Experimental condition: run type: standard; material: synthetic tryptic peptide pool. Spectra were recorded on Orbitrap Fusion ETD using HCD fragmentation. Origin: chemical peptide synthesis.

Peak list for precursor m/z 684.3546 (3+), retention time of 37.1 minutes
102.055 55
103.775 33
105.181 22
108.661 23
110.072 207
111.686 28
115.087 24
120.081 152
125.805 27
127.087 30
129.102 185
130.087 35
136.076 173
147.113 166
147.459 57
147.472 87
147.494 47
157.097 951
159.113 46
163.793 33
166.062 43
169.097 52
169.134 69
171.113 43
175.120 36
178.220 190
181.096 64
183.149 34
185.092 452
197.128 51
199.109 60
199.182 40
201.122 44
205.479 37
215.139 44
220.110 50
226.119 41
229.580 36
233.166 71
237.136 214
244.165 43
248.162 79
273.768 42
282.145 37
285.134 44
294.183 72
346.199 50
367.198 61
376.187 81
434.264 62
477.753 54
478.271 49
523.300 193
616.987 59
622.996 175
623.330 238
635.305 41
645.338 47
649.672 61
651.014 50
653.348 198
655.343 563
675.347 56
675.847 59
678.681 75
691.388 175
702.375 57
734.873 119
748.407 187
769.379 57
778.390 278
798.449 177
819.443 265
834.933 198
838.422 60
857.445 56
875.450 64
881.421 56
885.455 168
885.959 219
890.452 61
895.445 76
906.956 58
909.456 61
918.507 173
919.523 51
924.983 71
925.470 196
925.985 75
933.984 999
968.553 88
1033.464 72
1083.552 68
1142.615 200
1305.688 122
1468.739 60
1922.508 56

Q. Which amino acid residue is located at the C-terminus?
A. Lysine, symbol K.

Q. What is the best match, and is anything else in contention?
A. PSPTLSYYSSGLHNISVTK
Probability correct: 99%
Other candidates: none in contention

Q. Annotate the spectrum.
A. 933.984 (y17++), 157.097 (a2+), 185.092 (b2+), 778.390 (y14++), 623.330 (y17+++ isotope), 885.959 (y16++ isotope), 110.072 (immonium H), 1142.615 (y11+), 834.933 (y15++), 653.348 (y12++), 925.470 (y17-NH3++), 129.102 (y1-H2O+), 798.449 (y7+), 622.996 (y17+++), 136.076 (immonium Y), 885.455 (y16++), 147.113 (y1+), 1305.688 (y12+), 734.873 (y13++), 968.553 (y9+), 248.162 (y2+), 925.985 (y17-NH3++ isotope), 678.681 (prec-NH3+++), 924.983 (y17-H2O++), 181.096 (PT-H2O internal), 434.264 (y4+), 1468.739 (y13+), 199.109 (PT internal), 769.379 (y14-H2O++), 197.128 (TL-H2O internal), 478.271 (b5-H2O+), 215.139 (TL internal), 201.122 (LS internal), 171.113 (GL internal), 282.145 (b3+), 130.087 (y1-NH3+)